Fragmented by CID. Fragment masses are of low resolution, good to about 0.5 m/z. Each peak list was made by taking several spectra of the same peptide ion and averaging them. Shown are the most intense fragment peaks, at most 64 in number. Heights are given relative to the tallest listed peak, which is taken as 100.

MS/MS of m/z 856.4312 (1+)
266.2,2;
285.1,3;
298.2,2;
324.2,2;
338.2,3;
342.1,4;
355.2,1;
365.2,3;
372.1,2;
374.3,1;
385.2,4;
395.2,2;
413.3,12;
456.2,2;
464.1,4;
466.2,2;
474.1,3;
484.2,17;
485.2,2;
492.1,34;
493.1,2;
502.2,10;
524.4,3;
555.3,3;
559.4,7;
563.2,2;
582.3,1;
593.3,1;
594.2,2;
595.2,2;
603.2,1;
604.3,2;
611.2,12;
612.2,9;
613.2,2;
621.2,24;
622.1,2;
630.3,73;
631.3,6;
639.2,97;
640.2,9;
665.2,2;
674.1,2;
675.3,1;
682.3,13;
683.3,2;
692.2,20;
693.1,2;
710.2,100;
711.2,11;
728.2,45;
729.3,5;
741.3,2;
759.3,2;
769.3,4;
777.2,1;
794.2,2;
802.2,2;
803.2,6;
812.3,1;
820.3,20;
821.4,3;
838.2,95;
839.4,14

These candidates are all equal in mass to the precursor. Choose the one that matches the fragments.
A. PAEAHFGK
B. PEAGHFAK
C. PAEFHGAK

Option B, PEAGHFAK.

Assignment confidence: high, 99%
Annotated peaks:
mz,ion
710.2,b7
639.2,b6
838.2,precursor-H2O
630.3,y6
492.1,b5
621.2,b6-H2O
692.2,b7-H2O
682.3,a7
611.2,a6
711.2,b7 M+1
502.2,y4
640.2,b6 M+1
631.3,y6 M+1
474.1,b5-H2O
493.1,b5 M+1
622.1,b6-H2O M+1
693.1,b7-H2O M+1